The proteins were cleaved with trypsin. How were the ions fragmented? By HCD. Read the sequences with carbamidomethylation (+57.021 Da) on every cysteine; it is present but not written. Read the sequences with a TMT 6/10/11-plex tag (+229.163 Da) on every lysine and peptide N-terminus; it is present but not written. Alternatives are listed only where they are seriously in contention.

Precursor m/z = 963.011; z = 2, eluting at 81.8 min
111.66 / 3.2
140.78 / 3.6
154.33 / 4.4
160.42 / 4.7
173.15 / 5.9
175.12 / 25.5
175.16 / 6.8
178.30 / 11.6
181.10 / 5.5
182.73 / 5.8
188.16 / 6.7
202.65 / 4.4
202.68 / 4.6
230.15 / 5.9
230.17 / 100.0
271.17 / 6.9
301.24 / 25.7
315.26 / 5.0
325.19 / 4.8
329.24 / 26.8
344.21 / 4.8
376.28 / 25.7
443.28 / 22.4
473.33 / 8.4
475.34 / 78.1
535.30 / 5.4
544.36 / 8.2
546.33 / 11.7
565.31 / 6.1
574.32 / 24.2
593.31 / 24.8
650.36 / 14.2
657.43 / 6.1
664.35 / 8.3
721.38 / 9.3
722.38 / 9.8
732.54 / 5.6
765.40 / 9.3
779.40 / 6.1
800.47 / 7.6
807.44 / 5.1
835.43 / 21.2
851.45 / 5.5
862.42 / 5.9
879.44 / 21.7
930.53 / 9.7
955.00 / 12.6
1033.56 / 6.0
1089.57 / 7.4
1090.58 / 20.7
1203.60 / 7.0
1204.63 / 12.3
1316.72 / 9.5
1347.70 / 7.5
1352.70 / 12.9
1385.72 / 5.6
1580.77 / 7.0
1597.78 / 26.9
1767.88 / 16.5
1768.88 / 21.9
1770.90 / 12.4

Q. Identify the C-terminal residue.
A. Arginine, written R.

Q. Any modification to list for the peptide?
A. No, there is none to report.

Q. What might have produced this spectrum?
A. VNMFNPTLEAQYIR - 99%

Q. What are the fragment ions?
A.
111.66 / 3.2 none
140.78 / 3.6 none
154.33 / 4.4 none
160.42 / 4.7 none
173.15 / 5.9 none
175.12 / 25.5 y1
175.16 / 6.8 none
178.30 / 11.6 none
181.10 / 5.5 none
182.73 / 5.8 none
188.16 / 6.7 none
202.65 / 4.4 none
202.68 / 4.6 none
230.15 / 5.9 none
230.17 / 100.0 whole tag
271.17 / 6.9 y2-NH3
301.24 / 25.7 a1
315.26 / 5.0 none
325.19 / 4.8 none
329.24 / 26.8 b1
344.21 / 4.8 none
376.28 / 25.7 none
443.28 / 22.4 b2
473.33 / 8.4 none
475.34 / 78.1 none
535.30 / 5.4 none
544.36 / 8.2 none
546.33 / 11.7 a3
565.31 / 6.1 none
574.32 / 24.2 b3
593.31 / 24.8 none
650.36 / 14.2 y5
657.43 / 6.1 none
664.35 / 8.3 none
721.38 / 9.3 b4
722.38 / 9.8 none
732.54 / 5.6 none
765.40 / 9.3 none
779.40 / 6.1 y6
800.47 / 7.6 none
807.44 / 5.1 none
835.43 / 21.2 b5
851.45 / 5.5 none
862.42 / 5.9 none
879.44 / 21.7 none
930.53 / 9.7 none
955.00 / 12.6 none
1033.56 / 6.0 none
1089.57 / 7.4 none
1090.58 / 20.7 y9
1203.60 / 7.0 none
1204.63 / 12.3 y10
1316.72 / 9.5 none
1347.70 / 7.5 none
1352.70 / 12.9 none
1385.72 / 5.6 none
1580.77 / 7.0 none
1597.78 / 26.9 none
1767.88 / 16.5 none
1768.88 / 21.9 none
1770.90 / 12.4 none

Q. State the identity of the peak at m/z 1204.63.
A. That's y10 at m/z 1204.63, in other words the last 10 residues (NPTLEAQYIR), charge 1+.

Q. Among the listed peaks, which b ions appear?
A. b1, b2, b3, b4 and b5.

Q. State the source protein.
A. Lactadherin (Mfge8, Q3TDU5, Mus musculus), residues 234 to 247.